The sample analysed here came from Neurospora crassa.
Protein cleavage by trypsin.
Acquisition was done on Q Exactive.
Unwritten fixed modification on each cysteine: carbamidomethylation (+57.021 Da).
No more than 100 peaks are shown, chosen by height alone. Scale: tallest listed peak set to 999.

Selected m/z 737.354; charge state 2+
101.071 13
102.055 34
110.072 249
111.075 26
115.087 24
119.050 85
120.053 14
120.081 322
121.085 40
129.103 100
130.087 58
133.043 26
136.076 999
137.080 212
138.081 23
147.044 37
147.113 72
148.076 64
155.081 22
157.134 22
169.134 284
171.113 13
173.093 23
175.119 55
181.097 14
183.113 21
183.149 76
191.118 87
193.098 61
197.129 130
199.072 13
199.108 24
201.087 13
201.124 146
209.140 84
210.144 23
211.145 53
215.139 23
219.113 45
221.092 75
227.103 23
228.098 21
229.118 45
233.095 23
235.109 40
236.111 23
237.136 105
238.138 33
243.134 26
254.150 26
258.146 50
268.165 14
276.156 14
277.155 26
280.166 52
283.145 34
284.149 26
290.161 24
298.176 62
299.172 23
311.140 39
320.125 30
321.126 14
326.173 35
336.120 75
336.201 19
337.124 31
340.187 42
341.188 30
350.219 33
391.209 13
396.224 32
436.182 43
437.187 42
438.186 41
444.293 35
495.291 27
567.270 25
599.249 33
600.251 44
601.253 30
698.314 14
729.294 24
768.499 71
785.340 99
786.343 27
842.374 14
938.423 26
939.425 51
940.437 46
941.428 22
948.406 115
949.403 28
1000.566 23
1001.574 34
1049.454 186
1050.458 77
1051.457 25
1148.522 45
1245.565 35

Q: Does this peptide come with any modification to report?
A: No reportable modification.

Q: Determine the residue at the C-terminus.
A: Arginine, written R.

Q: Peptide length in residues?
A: 12 residues.

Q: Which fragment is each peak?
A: y(1) = 175.12; y(4) = 567.27; y(5) = 698.31; y(6) = 785.34; y(7) = 948.41; y(8) = 1049.45; y(9) = 1148.52; y(10) = 1245.57; b(2) = 229.12; b(3) = 326.17; a(2) = 201.12; a(3) = 298.18; Imm-F = 120.08; Imm-Y = 136.08; Imm-F isotope = 121.09; Imm-Y isotope = 137.08; y(6) isotope = 786.34; y(7) isotope = 949.40; y(8) isotope = 1050.46; y(8) 2nd isotope = 1051.46

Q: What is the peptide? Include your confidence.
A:
* DLPVTYSMMNFR - fairly confident, 90%

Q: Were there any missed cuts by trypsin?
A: Missed cleavages: none.